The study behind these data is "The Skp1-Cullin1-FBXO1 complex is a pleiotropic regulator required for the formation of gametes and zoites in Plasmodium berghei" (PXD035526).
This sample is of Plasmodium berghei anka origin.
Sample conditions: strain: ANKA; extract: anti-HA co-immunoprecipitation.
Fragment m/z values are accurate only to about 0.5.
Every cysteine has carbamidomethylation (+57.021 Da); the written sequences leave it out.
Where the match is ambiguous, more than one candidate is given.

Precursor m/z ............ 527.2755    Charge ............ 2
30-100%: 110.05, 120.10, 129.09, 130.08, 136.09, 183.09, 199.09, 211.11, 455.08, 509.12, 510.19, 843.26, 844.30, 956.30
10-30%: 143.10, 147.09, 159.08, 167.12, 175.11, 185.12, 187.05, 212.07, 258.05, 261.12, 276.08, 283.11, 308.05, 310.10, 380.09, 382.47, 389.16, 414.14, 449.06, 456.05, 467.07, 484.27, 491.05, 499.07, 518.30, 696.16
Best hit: PLFCFIEK [very strong]
Modified residues: only the fixed ones
Chemical formula: C51H76N10O12S
Precursor mass error: -0.0 ppm
Bonds covered: 6 of 7
Order not fixed by the main ion series: C4-F5
Peak identities: 147.09 y1 | 276.08 y2 | 389.16 y3 | 696.16 y5 | 843.26 y6 | 956.30 y7 | 211.11 b2 | 129.09 y1-H2O | 258.05 y2-H2O | 183.09 a2 | 120.10 imm F | 844.30 y6 iso1